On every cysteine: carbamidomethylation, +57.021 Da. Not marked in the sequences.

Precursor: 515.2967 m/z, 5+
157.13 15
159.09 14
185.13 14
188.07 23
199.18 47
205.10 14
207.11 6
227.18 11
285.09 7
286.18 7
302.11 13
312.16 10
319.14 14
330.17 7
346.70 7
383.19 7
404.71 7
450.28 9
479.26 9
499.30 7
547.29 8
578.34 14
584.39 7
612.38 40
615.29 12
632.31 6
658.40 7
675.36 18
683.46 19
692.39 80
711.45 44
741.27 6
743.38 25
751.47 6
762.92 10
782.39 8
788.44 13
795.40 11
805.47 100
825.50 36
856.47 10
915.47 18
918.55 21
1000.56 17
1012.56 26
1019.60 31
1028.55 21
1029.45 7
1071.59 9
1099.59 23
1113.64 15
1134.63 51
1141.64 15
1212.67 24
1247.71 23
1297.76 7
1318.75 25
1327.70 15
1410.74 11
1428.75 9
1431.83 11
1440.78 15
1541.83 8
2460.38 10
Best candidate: IIGDRQTGKTAIAIDTIINQKRF 0.99
Mods: none
Formula: C113H194N34O34
Mass error: -1.0 ppm
Share of listed intensity explained: 48%
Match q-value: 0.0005
Protein match: ATP synthase subunit alpha, mitochondrial (atp-1, Q9XXK1)
Position in protein: 195-217
Precursor neutral mass: 2571.447 Da
Residues whose order the peaks leave open: G3-A11, K21-F23
Annotation: 805.47 (y6); 692.39 (y5); 1134.63 (y9); 199.18 (a2); 1019.60 (y8); 1318.75 (y11); 1247.71 (y10); 918.55 (y7); 675.36 (y5-NH3); 157.13 (int. AI-CO); 1113.64 (a11); 1141.64 (b11); 185.13 (int. AI); 578.34 (y4); 788.44 (y6-NH3); 227.18 (b2); 1431.83 (y12); 312.16 (int. IDT-H2O); 450.28 (y3); 330.17 (int. IDT); 286.18 (int. TAI); 346.70 (y5(2+))

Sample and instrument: The sample was obtained from Caenorhabditis elegans. Meiotic nuclei isolated from young adults; anti-HA immunoprecipitation of SYP-4::HA, SDS-PAGE, in-gel trypsin or chymotrypsin digestion; nanoLC C18 (HSS T3) coupled to Orbitrap Fusion Lumos, positive mode, data-dependent MS/MS; Mascot search with phospho (STY). Protein digestion was performed with chymotrypsin.